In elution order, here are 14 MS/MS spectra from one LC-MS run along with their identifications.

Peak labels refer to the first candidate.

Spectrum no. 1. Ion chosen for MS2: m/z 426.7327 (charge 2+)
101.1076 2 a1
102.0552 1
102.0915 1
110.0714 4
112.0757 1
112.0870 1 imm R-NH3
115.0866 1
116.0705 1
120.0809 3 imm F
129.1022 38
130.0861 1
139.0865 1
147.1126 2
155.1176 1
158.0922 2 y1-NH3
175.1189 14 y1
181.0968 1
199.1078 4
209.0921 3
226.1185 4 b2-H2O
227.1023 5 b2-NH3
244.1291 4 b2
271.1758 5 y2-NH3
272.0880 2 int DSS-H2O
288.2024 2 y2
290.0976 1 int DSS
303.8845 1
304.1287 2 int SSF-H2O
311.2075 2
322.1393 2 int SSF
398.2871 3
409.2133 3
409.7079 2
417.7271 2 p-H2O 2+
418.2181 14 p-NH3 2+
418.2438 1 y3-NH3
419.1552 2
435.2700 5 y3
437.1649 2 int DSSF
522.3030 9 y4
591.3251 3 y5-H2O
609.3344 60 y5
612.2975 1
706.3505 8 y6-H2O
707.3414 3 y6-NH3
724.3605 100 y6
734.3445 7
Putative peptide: KDSSFIR [99%]
Modifications: none
Share of listed intensity explained: 75%
From protein: Complement component C6 (C6, P13671)
Position in protein: 309-315

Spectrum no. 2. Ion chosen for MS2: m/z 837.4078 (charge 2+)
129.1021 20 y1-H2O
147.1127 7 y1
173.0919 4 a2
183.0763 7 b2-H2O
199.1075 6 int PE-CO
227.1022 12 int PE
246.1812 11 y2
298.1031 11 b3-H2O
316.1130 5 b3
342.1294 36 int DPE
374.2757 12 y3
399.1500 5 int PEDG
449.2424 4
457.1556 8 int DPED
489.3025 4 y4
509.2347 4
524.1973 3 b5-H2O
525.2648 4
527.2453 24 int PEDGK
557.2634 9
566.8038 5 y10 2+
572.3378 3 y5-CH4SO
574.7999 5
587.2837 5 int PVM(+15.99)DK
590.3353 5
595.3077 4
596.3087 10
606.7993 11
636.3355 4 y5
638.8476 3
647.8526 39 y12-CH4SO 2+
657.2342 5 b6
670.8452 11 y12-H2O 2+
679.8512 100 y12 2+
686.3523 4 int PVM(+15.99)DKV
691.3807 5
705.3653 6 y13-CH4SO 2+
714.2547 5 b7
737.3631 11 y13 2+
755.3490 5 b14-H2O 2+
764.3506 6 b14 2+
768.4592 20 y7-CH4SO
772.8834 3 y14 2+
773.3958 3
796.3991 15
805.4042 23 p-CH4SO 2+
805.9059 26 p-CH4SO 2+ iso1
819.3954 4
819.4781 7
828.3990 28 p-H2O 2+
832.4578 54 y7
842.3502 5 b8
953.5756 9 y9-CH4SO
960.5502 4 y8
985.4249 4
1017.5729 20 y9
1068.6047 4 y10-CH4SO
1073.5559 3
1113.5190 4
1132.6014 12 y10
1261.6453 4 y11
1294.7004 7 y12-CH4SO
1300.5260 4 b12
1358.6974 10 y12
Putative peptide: EADPEDGKPVM(+15.99)DKVK [99%]
Modifications: oxidation on M11
Share of listed intensity explained: 86%
From protein: Calpastatin (CAST, P20810)
Position in protein: 445-459

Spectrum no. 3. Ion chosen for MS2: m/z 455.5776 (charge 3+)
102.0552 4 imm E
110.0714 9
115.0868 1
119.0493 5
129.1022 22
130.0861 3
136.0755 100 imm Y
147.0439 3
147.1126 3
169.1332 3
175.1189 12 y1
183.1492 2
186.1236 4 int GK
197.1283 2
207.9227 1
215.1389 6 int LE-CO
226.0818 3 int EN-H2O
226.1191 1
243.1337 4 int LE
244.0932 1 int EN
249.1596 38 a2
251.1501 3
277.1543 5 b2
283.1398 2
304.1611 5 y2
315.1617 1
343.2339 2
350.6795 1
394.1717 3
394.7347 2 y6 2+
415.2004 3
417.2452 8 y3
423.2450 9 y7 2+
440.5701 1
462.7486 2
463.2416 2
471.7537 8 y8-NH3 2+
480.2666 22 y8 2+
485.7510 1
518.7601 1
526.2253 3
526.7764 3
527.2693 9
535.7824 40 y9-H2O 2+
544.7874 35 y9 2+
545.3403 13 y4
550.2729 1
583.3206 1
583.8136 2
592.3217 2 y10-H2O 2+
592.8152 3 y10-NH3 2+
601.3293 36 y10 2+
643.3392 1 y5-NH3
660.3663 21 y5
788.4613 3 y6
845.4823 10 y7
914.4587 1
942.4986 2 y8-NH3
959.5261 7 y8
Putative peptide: YLENGKDKLER [99%]
Modifications: none
Share of listed intensity explained: 80%
From protein: HLA class I histocompatibility antigen, B alpha chain (HLA-B, P01889)
Position in protein: 195-205

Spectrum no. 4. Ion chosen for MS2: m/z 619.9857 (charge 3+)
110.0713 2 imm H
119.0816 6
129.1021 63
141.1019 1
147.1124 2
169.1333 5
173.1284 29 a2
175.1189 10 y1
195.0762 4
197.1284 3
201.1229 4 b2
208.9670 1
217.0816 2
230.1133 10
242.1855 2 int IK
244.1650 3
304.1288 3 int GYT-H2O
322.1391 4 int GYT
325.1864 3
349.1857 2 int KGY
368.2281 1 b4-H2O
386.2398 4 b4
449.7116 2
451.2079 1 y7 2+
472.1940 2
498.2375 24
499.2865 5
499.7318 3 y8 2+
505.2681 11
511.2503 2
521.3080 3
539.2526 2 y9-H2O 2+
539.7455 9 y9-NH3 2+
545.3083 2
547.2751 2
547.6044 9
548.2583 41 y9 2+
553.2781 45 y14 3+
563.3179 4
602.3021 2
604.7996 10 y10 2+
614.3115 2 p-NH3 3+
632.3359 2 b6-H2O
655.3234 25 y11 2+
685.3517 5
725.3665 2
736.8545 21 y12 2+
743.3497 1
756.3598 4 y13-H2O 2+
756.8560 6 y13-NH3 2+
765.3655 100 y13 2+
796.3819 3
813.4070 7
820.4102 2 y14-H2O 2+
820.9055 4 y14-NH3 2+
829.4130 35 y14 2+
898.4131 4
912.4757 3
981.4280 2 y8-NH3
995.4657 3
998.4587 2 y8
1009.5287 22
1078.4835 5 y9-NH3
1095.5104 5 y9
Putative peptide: SIKGYTLPPHC(+57.02)SRGER [99%]
Modifications: carbamidomethylation on C11
Share of listed intensity explained: 64%
From protein: Creatine kinase M-type (CKM, P06732)
Position in protein: 136-151

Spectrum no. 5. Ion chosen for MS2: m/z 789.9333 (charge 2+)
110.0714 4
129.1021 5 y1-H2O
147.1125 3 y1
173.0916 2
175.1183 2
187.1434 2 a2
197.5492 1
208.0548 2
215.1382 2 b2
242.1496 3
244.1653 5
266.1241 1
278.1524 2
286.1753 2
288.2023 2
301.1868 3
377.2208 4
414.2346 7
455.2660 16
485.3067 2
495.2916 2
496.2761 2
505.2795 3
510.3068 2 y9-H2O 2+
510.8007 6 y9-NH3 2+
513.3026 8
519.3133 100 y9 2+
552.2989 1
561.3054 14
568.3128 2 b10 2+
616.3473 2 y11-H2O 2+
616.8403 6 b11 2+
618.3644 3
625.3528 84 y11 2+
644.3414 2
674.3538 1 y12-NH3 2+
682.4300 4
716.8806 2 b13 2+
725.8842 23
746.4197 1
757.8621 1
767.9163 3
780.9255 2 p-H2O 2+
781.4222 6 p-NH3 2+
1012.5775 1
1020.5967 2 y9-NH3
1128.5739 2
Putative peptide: TLDPDPAIRRPAEK [90%]
Modifications: none
Share of listed intensity explained: 63%
From protein: Exportin-2 (CSE1L, P55060)
Position in protein: 18-31

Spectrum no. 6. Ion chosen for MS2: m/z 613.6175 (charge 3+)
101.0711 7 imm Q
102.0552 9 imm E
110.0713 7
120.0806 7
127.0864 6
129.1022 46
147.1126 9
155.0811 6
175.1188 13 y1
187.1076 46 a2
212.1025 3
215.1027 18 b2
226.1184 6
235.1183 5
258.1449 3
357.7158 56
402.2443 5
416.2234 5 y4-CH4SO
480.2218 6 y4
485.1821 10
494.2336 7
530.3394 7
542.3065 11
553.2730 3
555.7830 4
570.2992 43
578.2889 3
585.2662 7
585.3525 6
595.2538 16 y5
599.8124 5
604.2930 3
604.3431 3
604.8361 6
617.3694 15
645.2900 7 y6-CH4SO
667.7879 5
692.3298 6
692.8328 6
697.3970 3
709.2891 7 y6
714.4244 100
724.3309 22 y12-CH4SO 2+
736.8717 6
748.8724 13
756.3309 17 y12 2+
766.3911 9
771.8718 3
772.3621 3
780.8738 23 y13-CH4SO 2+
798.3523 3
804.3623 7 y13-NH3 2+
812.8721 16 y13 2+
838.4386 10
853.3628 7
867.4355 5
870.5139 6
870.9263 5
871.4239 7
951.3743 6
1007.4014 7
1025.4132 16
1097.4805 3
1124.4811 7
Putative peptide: DVILREM(+15.99)QENDASM(+15.99)R [90%]
Modifications: oxidation on M7 and oxidation on M14
Share of listed intensity explained: 29%
From protein: Cytochrome b-c1 complex subunit 1, mitochondrial (UQCRC1, P31930)
Position in protein: 166-180

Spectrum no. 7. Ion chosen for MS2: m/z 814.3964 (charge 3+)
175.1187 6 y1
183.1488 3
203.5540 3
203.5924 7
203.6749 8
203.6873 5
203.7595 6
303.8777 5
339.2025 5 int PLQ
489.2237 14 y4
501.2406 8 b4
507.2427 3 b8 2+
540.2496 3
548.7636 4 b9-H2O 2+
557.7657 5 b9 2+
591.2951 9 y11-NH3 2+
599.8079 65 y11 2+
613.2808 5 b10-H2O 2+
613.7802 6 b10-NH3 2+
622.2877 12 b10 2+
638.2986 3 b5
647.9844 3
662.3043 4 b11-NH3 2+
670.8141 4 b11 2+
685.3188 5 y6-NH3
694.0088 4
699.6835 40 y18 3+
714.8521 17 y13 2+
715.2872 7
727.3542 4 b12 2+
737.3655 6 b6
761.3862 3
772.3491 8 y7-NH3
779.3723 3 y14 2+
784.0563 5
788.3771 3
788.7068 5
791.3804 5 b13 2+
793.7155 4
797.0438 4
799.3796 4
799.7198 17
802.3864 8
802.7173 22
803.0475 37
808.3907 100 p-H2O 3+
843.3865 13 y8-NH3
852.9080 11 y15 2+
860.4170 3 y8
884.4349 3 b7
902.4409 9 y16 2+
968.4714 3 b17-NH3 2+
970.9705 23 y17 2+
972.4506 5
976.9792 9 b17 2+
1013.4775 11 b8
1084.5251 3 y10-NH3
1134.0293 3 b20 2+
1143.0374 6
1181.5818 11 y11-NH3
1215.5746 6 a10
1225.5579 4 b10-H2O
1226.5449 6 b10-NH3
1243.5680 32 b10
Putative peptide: QTDRHVFETEPLQASGRPC(+57.02)GR [99%]
Modifications: carbamidomethylation on C19
Share of listed intensity explained: 74%
From protein: Xin actin-binding repeat-containing protein 1 (XIRP1, Q702N8)
Position in protein: 657-677

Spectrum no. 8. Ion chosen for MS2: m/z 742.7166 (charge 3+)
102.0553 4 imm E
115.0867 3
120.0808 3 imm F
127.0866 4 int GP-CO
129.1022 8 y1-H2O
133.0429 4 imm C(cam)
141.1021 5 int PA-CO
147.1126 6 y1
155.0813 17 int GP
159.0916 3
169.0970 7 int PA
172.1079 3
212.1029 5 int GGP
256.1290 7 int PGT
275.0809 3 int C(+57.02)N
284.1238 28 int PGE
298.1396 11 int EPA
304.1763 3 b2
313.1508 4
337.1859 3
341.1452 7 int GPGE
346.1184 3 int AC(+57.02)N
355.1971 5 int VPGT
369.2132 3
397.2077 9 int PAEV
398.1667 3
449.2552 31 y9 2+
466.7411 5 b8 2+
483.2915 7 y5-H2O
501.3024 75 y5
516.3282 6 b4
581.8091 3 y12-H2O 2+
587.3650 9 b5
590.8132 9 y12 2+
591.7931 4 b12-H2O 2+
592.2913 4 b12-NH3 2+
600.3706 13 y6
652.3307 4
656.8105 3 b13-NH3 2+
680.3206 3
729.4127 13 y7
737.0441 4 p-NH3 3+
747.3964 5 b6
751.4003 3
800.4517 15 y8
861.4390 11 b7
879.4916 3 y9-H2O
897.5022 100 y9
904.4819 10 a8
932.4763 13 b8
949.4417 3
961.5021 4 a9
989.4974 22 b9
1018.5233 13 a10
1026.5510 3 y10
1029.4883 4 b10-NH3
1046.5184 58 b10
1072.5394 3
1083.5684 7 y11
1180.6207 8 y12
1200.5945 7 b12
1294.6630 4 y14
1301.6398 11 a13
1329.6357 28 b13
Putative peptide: FRVLAC(+57.02)NAGGPGEPAEVPGTVK [99%]
Modifications: carbamidomethylation on C6
Share of listed intensity explained: 94%
From protein: Titin (TTN, Q8WZ42)
Position in protein: 31032-31053

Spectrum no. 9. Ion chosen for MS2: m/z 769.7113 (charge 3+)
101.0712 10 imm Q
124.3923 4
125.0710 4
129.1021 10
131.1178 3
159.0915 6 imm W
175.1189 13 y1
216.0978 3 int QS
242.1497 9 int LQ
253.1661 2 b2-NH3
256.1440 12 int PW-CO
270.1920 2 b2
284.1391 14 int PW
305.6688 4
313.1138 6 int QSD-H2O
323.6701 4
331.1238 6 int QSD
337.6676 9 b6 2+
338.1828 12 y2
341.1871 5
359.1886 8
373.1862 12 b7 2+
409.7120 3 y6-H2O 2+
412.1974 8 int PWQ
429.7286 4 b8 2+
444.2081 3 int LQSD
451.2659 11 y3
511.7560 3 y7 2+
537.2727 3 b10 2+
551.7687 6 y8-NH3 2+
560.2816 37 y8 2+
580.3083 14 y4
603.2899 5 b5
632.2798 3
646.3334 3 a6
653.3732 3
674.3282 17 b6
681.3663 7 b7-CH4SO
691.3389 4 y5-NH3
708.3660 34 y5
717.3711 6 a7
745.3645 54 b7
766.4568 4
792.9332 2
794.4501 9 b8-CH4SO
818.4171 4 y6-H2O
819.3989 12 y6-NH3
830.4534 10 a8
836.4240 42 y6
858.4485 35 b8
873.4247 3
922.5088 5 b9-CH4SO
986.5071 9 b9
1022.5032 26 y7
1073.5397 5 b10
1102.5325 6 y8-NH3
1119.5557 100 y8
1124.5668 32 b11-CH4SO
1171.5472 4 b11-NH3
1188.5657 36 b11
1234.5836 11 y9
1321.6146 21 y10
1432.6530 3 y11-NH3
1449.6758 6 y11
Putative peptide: IREGM(+15.99)AALQSDPWQQELYR [99%]
Modifications: oxidation on M5
Share of listed intensity explained: 93%
From protein: Very long-chain specific acyl-CoA dehydrogenase, mitochondrial (ACADVL, P49748)
Position in protein: 614-632

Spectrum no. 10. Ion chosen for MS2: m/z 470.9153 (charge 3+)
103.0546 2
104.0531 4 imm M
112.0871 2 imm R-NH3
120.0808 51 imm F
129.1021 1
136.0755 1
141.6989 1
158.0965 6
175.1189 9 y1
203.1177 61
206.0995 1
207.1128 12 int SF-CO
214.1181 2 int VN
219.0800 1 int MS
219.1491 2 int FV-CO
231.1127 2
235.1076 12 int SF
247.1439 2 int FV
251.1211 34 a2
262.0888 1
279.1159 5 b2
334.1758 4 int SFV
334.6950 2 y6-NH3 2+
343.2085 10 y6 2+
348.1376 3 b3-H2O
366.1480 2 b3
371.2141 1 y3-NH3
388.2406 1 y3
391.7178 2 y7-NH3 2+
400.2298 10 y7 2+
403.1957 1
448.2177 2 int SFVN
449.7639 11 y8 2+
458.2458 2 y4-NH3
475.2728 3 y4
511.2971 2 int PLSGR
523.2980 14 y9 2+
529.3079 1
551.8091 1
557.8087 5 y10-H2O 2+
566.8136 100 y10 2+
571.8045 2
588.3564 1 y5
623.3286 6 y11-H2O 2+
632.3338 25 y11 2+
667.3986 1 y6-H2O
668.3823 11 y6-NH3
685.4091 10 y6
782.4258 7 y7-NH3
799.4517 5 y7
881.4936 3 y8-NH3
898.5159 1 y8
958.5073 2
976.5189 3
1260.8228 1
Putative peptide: FMSFVNPLSGRR [99%]
Modifications: none
Share of listed intensity explained: 81%
From protein: Myozenin-2 (MYOZ2, Q9NPC6)
Position in protein: 219-230

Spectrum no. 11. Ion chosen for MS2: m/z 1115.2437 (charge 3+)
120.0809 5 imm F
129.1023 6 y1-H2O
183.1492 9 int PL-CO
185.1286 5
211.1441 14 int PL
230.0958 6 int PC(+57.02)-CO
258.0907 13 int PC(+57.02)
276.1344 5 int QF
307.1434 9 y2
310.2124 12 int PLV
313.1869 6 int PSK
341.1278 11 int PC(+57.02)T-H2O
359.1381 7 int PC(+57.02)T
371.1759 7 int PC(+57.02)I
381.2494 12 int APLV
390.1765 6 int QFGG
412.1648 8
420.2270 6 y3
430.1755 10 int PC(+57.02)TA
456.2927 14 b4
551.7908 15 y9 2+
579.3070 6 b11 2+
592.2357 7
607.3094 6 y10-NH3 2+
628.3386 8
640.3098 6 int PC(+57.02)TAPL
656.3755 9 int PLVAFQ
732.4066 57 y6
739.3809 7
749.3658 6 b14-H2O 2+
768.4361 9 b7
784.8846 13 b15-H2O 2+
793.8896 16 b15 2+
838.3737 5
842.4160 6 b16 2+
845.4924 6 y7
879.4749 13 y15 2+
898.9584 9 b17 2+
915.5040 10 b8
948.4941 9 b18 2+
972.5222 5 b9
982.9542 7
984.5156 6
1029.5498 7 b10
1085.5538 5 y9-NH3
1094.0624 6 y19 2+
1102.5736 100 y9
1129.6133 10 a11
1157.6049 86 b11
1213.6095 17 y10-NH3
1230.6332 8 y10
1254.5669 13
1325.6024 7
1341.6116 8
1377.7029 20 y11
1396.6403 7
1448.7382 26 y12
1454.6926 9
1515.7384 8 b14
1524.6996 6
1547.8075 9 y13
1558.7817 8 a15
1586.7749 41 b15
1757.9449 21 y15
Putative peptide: SVLRPSQFGGQPC(+57.02)TAPLVAFQPC(+57.02)IPSKLC(+57.02)K [99%]
Modifications: carbamidomethylation on C13, carbamidomethylation on C23 and carbamidomethylation on C29
Share of listed intensity explained: 88%
From protein: Complement component C6 (C6, P13671)
Position in protein: 105-134

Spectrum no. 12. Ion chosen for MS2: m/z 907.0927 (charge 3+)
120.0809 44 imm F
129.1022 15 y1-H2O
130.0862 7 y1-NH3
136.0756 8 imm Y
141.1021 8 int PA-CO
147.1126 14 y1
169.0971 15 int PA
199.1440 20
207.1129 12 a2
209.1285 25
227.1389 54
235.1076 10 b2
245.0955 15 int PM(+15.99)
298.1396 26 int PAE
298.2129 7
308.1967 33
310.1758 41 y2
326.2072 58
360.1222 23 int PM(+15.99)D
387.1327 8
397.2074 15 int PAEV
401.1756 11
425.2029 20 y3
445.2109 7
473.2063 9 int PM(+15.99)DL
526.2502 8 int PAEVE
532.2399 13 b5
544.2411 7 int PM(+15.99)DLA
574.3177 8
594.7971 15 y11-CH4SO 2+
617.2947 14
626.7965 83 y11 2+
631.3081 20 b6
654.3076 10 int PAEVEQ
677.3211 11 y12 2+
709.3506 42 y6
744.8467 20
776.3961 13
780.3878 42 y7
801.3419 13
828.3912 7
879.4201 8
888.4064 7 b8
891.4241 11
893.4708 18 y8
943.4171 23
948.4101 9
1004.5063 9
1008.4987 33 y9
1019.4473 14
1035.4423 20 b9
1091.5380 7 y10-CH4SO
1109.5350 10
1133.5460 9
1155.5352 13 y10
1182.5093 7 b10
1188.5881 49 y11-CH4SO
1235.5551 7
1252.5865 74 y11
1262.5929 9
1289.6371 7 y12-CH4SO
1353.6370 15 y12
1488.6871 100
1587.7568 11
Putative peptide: FSPAEVEQM(+15.99)FALTPM(+15.99)DLAGNIDYK [99%]
Modifications: oxidation on M9 and oxidation on M15
Share of listed intensity explained: 60%
From protein: Myosin regulatory light chain 2, atrial isoform (MYL7, Q01449)
Position in protein: 138-161

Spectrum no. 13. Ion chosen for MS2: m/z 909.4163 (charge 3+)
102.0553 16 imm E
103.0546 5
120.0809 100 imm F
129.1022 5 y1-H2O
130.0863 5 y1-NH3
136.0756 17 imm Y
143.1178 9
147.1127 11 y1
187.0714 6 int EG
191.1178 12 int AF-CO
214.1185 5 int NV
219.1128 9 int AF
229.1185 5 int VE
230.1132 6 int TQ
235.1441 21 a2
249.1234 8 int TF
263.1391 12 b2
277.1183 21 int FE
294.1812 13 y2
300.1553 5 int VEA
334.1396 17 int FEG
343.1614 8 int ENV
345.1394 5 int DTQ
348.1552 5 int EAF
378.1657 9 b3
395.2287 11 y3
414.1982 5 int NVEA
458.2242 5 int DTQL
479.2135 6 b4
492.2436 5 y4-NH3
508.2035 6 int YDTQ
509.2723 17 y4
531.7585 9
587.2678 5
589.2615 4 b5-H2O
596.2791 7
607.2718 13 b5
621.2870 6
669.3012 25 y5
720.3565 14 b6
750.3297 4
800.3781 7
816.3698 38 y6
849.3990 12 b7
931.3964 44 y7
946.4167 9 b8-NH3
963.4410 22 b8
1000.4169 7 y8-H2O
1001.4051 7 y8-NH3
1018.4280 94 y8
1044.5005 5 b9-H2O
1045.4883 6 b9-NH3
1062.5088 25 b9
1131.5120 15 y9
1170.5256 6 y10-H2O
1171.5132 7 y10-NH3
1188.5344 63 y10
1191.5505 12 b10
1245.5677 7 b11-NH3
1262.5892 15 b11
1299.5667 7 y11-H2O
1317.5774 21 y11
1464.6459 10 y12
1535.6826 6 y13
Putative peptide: VYDTQLENVEAFEGLSDFC(+57.02)NTFK [99%]
Modifications: carbamidomethylation on C19
Share of listed intensity explained: 94%
From protein: Dysferlin (DYSF, O75923)
Position in protein: 1504-1526

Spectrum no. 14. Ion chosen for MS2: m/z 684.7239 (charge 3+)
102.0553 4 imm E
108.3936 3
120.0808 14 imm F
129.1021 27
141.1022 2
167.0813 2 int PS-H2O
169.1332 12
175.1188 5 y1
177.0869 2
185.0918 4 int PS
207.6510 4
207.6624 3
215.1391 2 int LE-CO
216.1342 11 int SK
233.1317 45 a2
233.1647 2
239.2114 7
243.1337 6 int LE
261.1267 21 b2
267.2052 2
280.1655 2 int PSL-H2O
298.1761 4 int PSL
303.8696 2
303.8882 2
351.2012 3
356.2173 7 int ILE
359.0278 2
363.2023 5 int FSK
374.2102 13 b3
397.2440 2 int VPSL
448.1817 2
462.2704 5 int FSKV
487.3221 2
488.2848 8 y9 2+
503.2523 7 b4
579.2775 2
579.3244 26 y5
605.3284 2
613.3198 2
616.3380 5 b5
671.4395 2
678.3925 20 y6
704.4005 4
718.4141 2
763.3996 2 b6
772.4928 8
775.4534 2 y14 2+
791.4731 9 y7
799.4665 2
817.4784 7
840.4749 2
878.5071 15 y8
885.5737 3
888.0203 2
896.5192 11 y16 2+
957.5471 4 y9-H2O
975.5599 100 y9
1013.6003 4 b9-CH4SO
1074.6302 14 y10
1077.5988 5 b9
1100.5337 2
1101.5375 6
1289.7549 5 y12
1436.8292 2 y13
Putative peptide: M(+15.99)ILELFSKVPSLVGSFIR [99%]
Modifications: oxidation on M1
Share of listed intensity explained: 76%
From protein: Glutathione S-transferase omega-1 (GSTO1, P78417)
Position in protein: 115-132

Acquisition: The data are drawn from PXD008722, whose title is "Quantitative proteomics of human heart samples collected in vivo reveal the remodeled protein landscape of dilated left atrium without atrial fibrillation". Taxonomy: Homo sapiens. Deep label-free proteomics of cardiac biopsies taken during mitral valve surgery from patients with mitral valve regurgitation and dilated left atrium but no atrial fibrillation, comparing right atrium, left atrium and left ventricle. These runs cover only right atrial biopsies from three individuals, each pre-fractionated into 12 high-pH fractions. The sample: material: right atrium biopsy; clinical group: mitral valve regurgitation; fraction: 8. The protein sample was treated with trypsin for digestion. Spectra were acquired by HCD fragmentation; the instrument was Q Exactive.